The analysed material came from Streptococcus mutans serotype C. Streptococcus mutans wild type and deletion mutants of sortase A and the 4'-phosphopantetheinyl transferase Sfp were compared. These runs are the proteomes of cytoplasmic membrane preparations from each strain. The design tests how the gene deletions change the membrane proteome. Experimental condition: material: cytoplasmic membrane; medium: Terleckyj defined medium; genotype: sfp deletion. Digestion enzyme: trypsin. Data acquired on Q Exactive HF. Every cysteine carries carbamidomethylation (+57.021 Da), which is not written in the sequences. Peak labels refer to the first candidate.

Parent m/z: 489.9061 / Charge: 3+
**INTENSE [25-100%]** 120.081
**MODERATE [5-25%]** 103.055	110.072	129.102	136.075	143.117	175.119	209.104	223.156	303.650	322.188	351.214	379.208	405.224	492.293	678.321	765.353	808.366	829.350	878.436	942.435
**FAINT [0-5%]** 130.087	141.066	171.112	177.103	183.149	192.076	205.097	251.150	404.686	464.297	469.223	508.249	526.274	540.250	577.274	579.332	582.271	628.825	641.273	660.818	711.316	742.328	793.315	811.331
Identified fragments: [(175.119, "y1 +R"), (322.188, "y2 +F"), (469.223, "y3 +M(ox)"), (641.273, "y5 +GD"), (742.328, "y6 +T"), (829.350, "y7 +S"), (942.435, "y8 +I"), (540.250, "y9 2+ +H"), (660.818, "y12 2+ +GLA"), (205.097, "b2 +FG"), (526.274, "b5 +LAH"), (577.274, "y5-CH4SO"), (678.321, "y6-CH4SO"), (765.353, "y7-CH4SO"), (878.436, "y8-CH4SO"), (508.249, "y9-CH4SO 2+"), (628.825, "y12-CH4SO 2+"), (405.224, "b8-H2O 2+"), (177.103, "a2"), (143.117, "int GL-CO"), (171.112, "int GL"), (209.104, "int AH"), (223.156, "int HI-CO"), (251.150, "int HI"), (379.208, "int GLAH"), (110.072, "immonium H"), (120.081, "immonium F")]
Proposed peptide: FGLAHISTGDM(ox)FR, 0.99
Modifications: oxidation on M11; Chemical formula: C65H98N18O19S; Mass error: -0.8 ppm; Bonds covered: 10 of 12; Protein match: Adenylate kinase (adk, Q8DS33); Taxon: Streptococcus mutans; Stretches of unproven order: L3-A4, G9-D10